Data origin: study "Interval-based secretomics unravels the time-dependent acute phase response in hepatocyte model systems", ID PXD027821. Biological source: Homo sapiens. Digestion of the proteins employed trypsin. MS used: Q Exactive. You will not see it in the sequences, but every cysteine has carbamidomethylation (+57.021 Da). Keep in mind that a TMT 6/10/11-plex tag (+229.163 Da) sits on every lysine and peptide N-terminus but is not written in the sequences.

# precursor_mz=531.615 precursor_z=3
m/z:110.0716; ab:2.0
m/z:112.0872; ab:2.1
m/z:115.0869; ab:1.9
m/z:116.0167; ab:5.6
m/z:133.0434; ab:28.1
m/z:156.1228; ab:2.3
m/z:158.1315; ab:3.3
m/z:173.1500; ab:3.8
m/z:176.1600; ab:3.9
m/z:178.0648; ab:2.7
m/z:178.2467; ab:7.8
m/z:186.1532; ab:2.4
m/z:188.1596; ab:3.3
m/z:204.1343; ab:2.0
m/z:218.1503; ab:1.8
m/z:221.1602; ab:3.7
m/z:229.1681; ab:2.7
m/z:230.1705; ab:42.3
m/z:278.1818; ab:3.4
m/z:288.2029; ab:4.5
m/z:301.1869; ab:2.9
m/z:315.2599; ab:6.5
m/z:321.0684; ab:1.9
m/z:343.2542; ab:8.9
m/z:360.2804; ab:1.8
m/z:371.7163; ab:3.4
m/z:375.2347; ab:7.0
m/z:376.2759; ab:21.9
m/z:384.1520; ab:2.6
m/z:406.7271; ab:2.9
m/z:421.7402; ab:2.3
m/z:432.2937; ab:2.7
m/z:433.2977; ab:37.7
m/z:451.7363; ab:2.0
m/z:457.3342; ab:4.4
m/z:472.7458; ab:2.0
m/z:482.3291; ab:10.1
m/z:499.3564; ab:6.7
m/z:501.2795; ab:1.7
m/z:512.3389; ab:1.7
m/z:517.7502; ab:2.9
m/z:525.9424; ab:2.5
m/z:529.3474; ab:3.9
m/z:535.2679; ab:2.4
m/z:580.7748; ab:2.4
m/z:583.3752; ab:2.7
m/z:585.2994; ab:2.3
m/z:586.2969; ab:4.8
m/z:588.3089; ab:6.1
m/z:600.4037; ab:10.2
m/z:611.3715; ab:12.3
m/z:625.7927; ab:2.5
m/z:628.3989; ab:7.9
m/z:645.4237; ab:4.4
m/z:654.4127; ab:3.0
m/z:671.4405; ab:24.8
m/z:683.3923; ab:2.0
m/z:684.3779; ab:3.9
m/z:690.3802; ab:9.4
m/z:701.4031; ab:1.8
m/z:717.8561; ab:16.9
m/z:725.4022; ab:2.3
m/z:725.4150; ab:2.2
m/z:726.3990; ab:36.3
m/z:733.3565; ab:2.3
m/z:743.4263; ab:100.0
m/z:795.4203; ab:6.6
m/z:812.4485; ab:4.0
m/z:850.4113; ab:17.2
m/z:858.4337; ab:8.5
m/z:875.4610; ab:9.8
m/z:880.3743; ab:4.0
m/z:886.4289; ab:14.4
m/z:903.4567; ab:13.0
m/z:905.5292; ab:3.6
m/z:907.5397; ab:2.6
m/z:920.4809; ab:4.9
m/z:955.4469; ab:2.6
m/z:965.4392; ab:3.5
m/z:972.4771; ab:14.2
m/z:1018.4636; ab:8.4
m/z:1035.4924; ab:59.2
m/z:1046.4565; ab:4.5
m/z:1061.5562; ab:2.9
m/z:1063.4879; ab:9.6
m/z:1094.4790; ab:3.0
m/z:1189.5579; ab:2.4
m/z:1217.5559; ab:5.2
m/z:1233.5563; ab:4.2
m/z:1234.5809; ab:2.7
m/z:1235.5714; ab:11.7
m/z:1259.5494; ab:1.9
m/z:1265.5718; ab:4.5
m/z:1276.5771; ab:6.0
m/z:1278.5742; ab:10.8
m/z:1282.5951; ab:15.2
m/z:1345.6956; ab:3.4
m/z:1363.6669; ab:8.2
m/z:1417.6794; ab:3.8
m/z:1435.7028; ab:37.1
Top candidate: IREDCCPGK
Estimated confidence: very strong
Alternative assignments: none close
Modified residues: only the fixed ones | Share of listed intensity explained: 59% | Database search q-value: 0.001 | Order not shown by the fragments: none
Fragment annotation: 376.2759 y1; 433.2977 y2; 690.3802 y4; 850.4113 y5; 965.4392 y6; 1094.4790 y7; 625.7927 y8 2+; 343.2542 b1; 499.3564 b2; 628.3989 b3; 743.4263 b4; 903.4567 b5; 1063.4879 b6; 580.7748 b7 2+; 1217.5559 b8; 512.3389 y3-H2O; 1233.5563 y8-NH3; 482.3291 b2-NH3; 611.3715 b3-NH3; 725.4150 b4-H2O; 726.3990 b4-NH3; 886.4289 b5-NH3; 1046.4565 b6-NH3; 315.2599 a1; 600.4037 a3; 875.4610 a5; 1035.4924 a6; 525.9424 parent-NH3 3+; 321.0684 int(CC); 112.0872 immonium R-NH3; 133.0434 immonium C(cam); 230.1705 tag ion